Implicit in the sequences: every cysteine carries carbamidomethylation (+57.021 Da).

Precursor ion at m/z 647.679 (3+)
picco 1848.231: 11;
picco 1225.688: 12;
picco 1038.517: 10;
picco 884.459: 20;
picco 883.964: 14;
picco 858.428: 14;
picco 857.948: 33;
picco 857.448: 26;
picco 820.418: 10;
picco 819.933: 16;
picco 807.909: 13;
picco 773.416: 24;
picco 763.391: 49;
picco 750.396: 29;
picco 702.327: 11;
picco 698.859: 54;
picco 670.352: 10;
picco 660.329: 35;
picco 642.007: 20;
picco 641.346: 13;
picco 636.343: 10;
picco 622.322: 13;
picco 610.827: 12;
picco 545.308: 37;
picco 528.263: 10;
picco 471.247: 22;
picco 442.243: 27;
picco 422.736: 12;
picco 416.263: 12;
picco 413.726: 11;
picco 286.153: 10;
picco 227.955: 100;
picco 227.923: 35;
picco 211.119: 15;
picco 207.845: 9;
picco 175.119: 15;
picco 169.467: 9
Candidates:
1. ARVDVERDNLIDELQR - 0.99
Modified residues: none; Theoretical neutral mass: 1940.0076 Da; Bond coverage: 13 of 15; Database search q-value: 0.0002
Fragment ions: 175.119 (y_1), 416.263 (y_3), 545.308 (y_4), 660.329 (y_5), 773.416 (y_6), 636.343 (y_10++), 750.396 (y_12++), 807.909 (y_13++), 857.448 (y_14++), 442.243 (b_4), 670.352 (b_6), 413.726 (b_7++), 471.247 (b_8++), 528.263 (b_9++), 641.346 (b_11++), 698.859 (b_12++), 763.391 (b_13++), 819.933 (b_14++), 883.964 (b_15++), 286.153 (y_2-NH3), 211.119 (b_2-NH3), 1038.517 (b_9-NH3), 642.007 (prec-NH3+++), 857.948 (y_14++ isotope), 884.459 (b_15++ isotope)

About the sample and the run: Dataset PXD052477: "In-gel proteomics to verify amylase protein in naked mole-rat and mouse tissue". The study covers Mus musculus and Heterocephalus glaber. The study asks how naked mole-rat hearts handle glycogen under anoxia and whether amylase protein is present in naked mole-rat and mouse organs. Heart, liver and brain homogenates from both species were separated by SDS-PAGE, and bands in the expected amylase size ranges were excised and analysed by proteomics to verify amylase. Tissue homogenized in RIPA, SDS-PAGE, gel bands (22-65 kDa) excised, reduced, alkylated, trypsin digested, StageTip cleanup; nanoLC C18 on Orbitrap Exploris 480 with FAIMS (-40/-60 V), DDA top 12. The sample: extract: in-gel tryptic digest. Protease used: trypsin. MS instrument: Orbitrap Exploris 480 | fragmentation: HCD.